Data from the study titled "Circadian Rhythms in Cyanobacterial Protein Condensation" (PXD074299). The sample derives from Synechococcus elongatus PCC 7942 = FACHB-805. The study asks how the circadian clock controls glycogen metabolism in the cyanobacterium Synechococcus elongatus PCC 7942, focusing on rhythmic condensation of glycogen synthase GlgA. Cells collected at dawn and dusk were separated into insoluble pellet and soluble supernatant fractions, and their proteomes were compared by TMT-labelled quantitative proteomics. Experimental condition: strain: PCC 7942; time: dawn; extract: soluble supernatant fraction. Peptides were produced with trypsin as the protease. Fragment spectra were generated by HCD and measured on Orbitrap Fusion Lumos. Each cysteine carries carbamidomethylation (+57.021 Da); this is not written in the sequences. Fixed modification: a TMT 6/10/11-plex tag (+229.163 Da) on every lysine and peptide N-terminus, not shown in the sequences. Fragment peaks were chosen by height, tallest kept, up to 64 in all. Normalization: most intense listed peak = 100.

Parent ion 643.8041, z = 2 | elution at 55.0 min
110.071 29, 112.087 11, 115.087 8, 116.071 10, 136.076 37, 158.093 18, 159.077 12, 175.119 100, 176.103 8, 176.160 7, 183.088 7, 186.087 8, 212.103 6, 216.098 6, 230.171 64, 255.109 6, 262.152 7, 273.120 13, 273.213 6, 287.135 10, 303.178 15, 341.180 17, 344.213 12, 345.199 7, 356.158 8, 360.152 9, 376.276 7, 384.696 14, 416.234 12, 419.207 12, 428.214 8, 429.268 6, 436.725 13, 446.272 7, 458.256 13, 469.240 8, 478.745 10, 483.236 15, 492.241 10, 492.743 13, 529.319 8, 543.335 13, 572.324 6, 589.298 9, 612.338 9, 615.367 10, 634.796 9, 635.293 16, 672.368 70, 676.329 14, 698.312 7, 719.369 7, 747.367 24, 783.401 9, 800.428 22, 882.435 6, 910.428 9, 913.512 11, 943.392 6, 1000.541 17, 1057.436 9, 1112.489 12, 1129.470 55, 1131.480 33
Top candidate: NNMSAYSDR 0.99
Calculated monoisotopic mass: 1285.5924 Da; Error: +1.0 ppm; Intensity explained: 40%; Bonds covered: 7 of 8; Protein match: Cytochrome C6-2 (Synpcc7942_2542, Q31K47); Organism: Synechococcus elongatus; Order not shown by the fragments: S7-D8
Peaks accounted for: Imm-R-NH3 112.087; Imm-Y 136.076; y(1)-NH3 158.093; y(1) 175.119; cleaved tag 230.171; y(2)-NH3 273.120; b(1) 344.213; y(3)-NH3 360.152; b(2) 458.256; b(3) 589.298; parent-H2O 2+ 634.796; parent-NH3 2+ 635.293; b(4) 676.329; y(6) 698.312; a(5) 719.369; b(5) 747.367; a(6) 882.435; b(6) 910.428; y(8) 943.392; b(8) 1112.489